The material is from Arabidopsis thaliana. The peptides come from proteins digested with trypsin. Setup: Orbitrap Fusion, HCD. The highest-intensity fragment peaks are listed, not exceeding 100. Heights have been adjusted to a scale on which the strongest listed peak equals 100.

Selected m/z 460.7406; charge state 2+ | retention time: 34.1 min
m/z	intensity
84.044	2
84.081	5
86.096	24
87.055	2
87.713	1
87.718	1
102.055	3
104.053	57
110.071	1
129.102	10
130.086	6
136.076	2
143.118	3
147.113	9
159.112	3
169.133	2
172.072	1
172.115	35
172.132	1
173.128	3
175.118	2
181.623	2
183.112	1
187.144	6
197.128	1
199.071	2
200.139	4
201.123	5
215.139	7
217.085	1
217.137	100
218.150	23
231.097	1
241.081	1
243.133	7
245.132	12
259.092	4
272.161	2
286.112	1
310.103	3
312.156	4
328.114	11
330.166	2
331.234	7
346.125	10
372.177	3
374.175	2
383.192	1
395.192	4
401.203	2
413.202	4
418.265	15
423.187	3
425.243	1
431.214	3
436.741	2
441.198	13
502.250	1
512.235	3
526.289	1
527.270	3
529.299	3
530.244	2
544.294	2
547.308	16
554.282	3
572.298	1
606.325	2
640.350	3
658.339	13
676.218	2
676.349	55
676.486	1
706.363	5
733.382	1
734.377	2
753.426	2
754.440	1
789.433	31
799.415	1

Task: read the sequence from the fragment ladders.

With m/z 460.7406 and charge 2+, the precursor has a neutral mass of 919.467 Da.

y ladder, read from the C-terminal end, beginning with water plus a proton (19.018):
y1 147.113: +128.095 = K
y2 218.150: +71.037 = A
y3 331.234: +113.084 = L/I
y4 418.265: +87.031 = S
y5 547.308: +129.043 = E
y6 676.349: +129.041 = E
y7 789.433: +113.084 = L/I
Remainder from the last y ion to MH+: 131.04 = M

b ladder, read from the N-terminal end, beginning with a proton (1.007):
b2 245.132: +244.125 = a gap, perhaps F + P, or L/I + M
b3 374.175: +129.043 = E

The spectrum is assigned to MLEESIAK, calculated mass 919.468 Da. The mass differences alone cannot distinguish L from I.

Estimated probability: 99%
Peak identities: y1 = 147.113 | y2 = 218.150 | y3 = 331.234 | y4 = 418.265 | y5 = 547.308 | y6 = 676.349 | y7 = 789.433 | b2 = 245.132 | b3 = 374.175 | y1-H2O = 129.102 | y1-NH3 = 130.086 | y2-H2O = 200.139 | y2-NH3 = 201.123 | y5-H2O = 529.299 | y6-H2O = 658.339 | y6-NH3^2 = 330.166 | a2 = 217.137 | LE-CO internal = 215.139 | EE-CO internal = 231.097 | EE-H2O internal = 241.081 | LE internal = 243.133 | EE internal = 259.092 | SIA internal = 272.161 | EES-H2O internal = 328.114 | EES internal = 346.125 | LEE internal = 372.177 | ESIA internal = 401.203 | imm E-H2O = 84.044 | imm K-NH3 = 84.081 | imm L/I = 86.096 | imm E = 102.055 | imm M = 104.053